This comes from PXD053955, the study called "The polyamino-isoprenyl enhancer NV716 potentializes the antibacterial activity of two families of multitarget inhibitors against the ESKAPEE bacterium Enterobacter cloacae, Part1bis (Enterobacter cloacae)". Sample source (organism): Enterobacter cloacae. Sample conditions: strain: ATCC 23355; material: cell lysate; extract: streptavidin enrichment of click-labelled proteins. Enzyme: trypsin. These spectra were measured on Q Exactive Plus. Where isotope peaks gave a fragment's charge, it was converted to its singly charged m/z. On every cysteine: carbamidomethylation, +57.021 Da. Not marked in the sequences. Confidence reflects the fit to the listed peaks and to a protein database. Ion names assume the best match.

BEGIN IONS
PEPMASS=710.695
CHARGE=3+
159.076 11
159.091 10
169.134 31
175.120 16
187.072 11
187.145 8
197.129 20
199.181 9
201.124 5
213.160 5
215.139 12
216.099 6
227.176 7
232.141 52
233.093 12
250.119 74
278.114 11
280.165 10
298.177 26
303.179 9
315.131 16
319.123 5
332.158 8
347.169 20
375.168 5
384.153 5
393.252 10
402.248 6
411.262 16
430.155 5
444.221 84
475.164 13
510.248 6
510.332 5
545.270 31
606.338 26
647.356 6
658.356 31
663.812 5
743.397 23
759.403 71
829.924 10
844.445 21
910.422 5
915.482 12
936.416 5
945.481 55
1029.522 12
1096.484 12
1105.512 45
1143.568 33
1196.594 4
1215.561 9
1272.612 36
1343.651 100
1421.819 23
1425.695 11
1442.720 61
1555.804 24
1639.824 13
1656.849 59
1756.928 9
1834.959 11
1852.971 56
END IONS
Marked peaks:
175.120: y1 +R
232.141: y2 +G
303.179: y3 +A
402.248: y4 +V
606.338: y6 +GF
743.397: y7 +H
844.445: y8 +T
915.482: y9 +A
1029.522: y10 +N
1143.568: y11 +N
1272.612: y12 +E
1343.651: y13 +A
1442.720: y14 +V
1555.804: y15 +L
1656.849: y16 +T
1852.971: y18 +PV
278.114: b2 +NY
375.168: b3 +P
663.812: y13-NH3++
1425.695: y14-NH3
1639.824: y16-NH3
1834.959: y18-H2O
250.119: a2
347.169: a3
169.134: int PV-CO
187.145: int TL-CO
197.129: int PV
201.124: int VT
213.160: int LV
215.139: int TL
280.165: int PVT-H2O
298.177: int PVT
315.131: int AEN
411.262: int PVTL
510.332: int PVTLV
Potential peptides:
* NYPVTLVAENNATHGFVAGR [very strong]
Modified residues: none
Chemical formula: C94H144N28O29
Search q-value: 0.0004
Protein: NADH oxidoreductase (hcr, A0A7H8UJT0)
Protein positions: 162-181
Taxon: Enterobacter cloacae
Order not fixed by the main ion series: N1-Y2, G15-F16